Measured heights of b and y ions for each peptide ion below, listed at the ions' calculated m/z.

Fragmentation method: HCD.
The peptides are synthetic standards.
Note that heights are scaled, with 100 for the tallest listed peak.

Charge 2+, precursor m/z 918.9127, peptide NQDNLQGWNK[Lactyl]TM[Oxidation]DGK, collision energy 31
147.1128  9 [y1+] | 204.1343  45 [y2+] | 243.1088  100 [b2+] | 319.1612  35 [y3+] | 358.1357  48 [b3+] |
466.1966  32 [y4+] | 472.1786  65 [b4+] | 534.2449  2 [y8++] | 567.2443  61 [y5+] | 585.2627  64 [b5+] |
626.7850  2 [y10++] | 683.3270  1 [y11++] | 686.3180  3 [b11++] | 713.3213  8 [b6+] | 767.3604  27 [y6+] |
770.3428  9 [b7+] | 845.8599  2 [b14++] | 881.4033  54 [y7+] | 956.4221  4 [b8+] | 1067.4827  23 [y8+] |
1070.4650  2 [b9+] | 1124.5040  98 [y9+] | 1252.5626  25 [y10+] | 1270.5811  3 [b10+] | 1365.6467  11 [y11+] |
1479.6897  7 [y12+] | 1594.7166  10 [y13+]

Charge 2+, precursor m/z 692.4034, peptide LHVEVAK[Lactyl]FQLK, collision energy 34
147.1128  8 [y1+] | 251.1503  100 [b2+] | 260.1969  10 [y2+] | 325.1870  2 [b6++] | 350.2187  30 [b3+] |
388.2554  10 [y3+] | 425.2451  3 [b7++] | 479.2613  11 [b4+] | 535.3239  18 [y4+] | 562.8086  1 [b9++] |
578.3297  6 [b5+] | 635.8613  15 [y10++] | 649.3668  6 [b6+] | 735.4399  11 [y5+] | 806.4771  19 [y6+] |
849.4828  8 [b7+] | 905.5455  15 [y7+] | 996.5513  4 [b8+] | 1034.5880  41 [y8+] | 1124.6099  4 [b9+] |
1133.6565  57 [y9+]

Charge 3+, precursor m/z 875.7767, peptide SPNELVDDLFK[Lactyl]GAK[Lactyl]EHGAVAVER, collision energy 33
175.1190  35 [y1+] | 185.0921  26 [b2+] | 299.1350  14 [b3+] | 304.1616  16 [y2+] | 403.2299  12 [y3+] |
419.7301  10 [y8++] | 428.1776  67 [b4+] | 474.2671  28 [y4+] | 541.2617  36 [b5+] | 573.3355  13 [y5+] |
584.3094  11 [y10++] | 619.8280  8 [y11++] | 640.3301  11 [b6+] | 644.3726  13 [y6+] | 648.3387  37 [y12++] |
701.3940  59 [y7+] | 748.3968  34 [y13++] | 755.3570  4 [b7+] | 821.9310  52 [y14++] | 838.4530  60 [y8+] |
870.3840  4 [b8+] | 878.4730  28 [y15++] | 935.9865  23 [y16++] | 967.4955  42 [y9+] | 983.4680  4 [b9+] |
993.5000  65 [y17++] | 1043.0342  67 [y18++] | 1099.5762  28 [y19++] | 1164.0975  13 [y20++] | 1167.6117  33 [y10+] |
1221.1190  9 [y21++] | 1238.6488  18 [y11+] | 1295.6703  100 [y12+] | 1495.7864  32 [y13+] | 1642.8547  12 [y14+]

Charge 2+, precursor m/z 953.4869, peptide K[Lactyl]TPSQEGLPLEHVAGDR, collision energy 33
175.1190  12 [y1+] | 302.1711  12 [b2+] | 347.1674  7 [y3+] | 399.2238  2 [b3+] | 418.2045  13 [y4+] |
497.2592  3 [y9++] | 517.2729  8 [y5+] | 562.3033  5 [b10++] | 654.3318  16 [y6+] | 710.8626  3 [y13++] |
754.3786  3 [y14++] | 802.9050  40 [y15++] | 853.4288  3 [y16++] | 896.4584  4 [y8+] | 913.4625  2 [b8+] |
993.5112  100 [y9+] | 1106.5953  10 [y10+] | 1163.6167  31 [y11+] | 1292.6593  16 [y12+] | 1420.7179  5 [y13+] |
1507.7500  6 [y14+] | 1604.8027  23 [y15+]

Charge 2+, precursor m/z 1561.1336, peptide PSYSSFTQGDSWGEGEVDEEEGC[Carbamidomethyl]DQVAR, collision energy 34
175.1190  46 [y1+] | 435.1874  42 [b4+] | 473.2831  100 [y4+] | 805.3621  71 [y7+] | 934.4047  62 [y8+]

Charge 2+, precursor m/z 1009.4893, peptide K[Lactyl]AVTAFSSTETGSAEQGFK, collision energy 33
147.1128  24 [y1+] | 272.1605  100 [b2+] | 351.2027  18 [y3+] | 371.2289  81 [b3+] | 472.2766  15 [b4+] |
479.2613  26 [y4+] | 543.3137  13 [b5+] | 608.3038  23 [y5+] | 679.3409  16 [y6+] | 690.3821  8 [b6+] |
766.3730  12 [y7+] | 823.3945  50 [y8+] | 824.3785  12 [y16++] | 924.4421  38 [y9+] | 965.4938  13 [b9+] |
1053.4847  25 [y10+] | 1154.5323  29 [y11+] | 1241.5645  37 [y12+] | 1328.5964  65 [y13+] | 1475.6649  53 [y14+] |
1546.7020  42 [y15+] | 1647.7496  45 [y16+] | 1746.8181  14 [y17+]

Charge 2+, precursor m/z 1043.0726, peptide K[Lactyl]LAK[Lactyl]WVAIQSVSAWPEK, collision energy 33
147.1128  62 [y1+] | 314.2074  54 [b2+] | 373.2082  90 [y3+] | 385.2445  100 [b3+] | 559.2875  34 [y4+] |
585.3607  20 [b4+] | 717.3566  22 [y6+] | 903.4570  19 [y8+] | 1031.5156  20 [y9+] | 1215.6368  22 [y11+] |
1314.7052  16 [y12+]

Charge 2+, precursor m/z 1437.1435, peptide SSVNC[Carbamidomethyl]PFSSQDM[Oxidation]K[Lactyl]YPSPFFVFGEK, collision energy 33
147.1128  20 [y1+] | 480.2453  57 [y4+] | 726.3821  21 [y6+] | 970.5033  90 [y8+] | 1154.5880  100 [y10+] |
1317.6514  43 [y11+]